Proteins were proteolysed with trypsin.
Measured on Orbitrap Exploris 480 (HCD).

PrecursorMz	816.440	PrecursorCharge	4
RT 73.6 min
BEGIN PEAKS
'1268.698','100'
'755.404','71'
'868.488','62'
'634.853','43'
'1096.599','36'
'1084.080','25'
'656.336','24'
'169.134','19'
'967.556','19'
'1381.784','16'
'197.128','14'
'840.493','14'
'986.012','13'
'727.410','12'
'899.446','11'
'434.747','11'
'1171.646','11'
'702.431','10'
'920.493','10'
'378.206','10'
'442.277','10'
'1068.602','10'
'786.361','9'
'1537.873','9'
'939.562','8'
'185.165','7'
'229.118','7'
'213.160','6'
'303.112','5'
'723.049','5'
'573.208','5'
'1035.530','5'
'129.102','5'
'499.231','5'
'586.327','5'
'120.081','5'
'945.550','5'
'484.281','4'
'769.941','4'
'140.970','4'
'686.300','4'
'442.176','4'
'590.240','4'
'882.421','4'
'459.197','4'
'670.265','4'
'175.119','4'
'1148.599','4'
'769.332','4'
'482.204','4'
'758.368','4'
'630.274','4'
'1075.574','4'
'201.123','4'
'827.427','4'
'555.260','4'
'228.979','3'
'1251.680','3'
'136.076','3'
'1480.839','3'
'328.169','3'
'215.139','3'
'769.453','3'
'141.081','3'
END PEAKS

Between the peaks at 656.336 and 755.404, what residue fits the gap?
For a gap of 99.068, the match is valine (V), with residue mass 99.068.

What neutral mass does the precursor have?
Neutral mass = 4 × (m/z − 1.00728) = 3261.731 Da.

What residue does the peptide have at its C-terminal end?
Arginine, symbol R.

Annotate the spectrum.
ion	m/z
y11	1268.698
b7	755.404
b8	868.488
y11++	634.853
b10	1096.599
y20++	1084.080
b6	656.336
internal PV-CO	169.134
b9	967.556
y12	1381.784
internal PV	197.128
a8	840.493
y18++	986.012
a7	727.410
b8++	434.747
y10	1171.646
y6	702.431
y17++	920.493
b7++	378.206
y4	442.277
a10	1068.602
y14	1537.873
a9	939.562
internal VI-CO	185.165
internal VE	229.118
internal VI	213.160
internal MGN	303.112
y20+++	723.049
internal PVMGN	499.231
y10++	586.327
imm F	120.081
y8	945.550
b9++	484.281
y1	175.119
y21++	1148.599
internal PVMGNM	630.274
internal VE-CO	201.123
y11-NH3	1251.680
y13	1480.839
internal PVM	328.169

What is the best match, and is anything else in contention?
1. REEIAGVIVEPVMGNMGVIPPEKDFLPGLR (very strong)

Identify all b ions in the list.
b6, b7, b8, b9 and b10.